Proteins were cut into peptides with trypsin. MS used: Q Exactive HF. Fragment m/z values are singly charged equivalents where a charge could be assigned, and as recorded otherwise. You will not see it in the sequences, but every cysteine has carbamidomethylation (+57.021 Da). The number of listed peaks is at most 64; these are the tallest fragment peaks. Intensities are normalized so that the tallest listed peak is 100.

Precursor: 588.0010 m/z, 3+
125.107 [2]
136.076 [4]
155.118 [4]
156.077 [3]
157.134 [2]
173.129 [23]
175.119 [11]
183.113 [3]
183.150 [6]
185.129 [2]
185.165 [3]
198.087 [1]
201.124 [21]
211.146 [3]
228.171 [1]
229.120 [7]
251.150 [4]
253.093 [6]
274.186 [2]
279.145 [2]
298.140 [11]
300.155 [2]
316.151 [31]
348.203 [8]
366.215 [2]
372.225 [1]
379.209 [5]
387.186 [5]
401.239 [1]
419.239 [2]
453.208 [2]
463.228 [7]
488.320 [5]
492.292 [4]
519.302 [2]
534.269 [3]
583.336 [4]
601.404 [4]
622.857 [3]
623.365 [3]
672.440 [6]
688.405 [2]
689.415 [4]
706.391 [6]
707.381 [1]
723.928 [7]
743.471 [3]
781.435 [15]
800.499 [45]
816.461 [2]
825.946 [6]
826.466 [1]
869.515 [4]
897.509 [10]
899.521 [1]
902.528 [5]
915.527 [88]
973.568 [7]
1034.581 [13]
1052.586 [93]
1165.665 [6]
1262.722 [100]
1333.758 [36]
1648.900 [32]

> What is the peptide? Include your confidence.
LSDLAPLHN(deam)GAALTIVR (almost certain)

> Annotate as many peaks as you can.
- y1, 175.119
- y2, 274.186
- y4, 488.320
- y5, 601.404
- y6, 672.440
- y7, 743.471
- y8, 800.499
- y9, 915.527
- y10, 1052.586
- y11, 1165.665
- y11^2, 583.336
- y12, 1262.722
- y13, 1333.758
- y14^2, 723.928
- y15^2, 781.435
- y16, 1648.900
- b2, 201.124
- b3, 316.151
- y9-H2O, 897.509
- y10-H2O, 1034.581
- y12-H2O^2, 622.857
- b2-H2O, 183.113
- b3-H2O, 298.140
- a2, 173.129
- LA-CO internal, 157.134
- PL-CO internal, 183.150
- LA internal, 185.129
- PL internal, 211.146
- DL internal, 229.120
- LH internal, 251.150
- HN(deam) internal, 253.093
- DLA internal, 300.155
- PLH internal, 348.203
- SDLA internal, 387.186
- APLH internal, 419.239
- PLHN(deam) internal, 463.228

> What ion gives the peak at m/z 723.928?
The signal at m/z 723.928 is annotated y14^2: the last 14 residues (LAPLHNGAALTIVR), charge 2+.

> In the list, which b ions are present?
b2 and b3.

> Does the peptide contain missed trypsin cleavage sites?
It has none.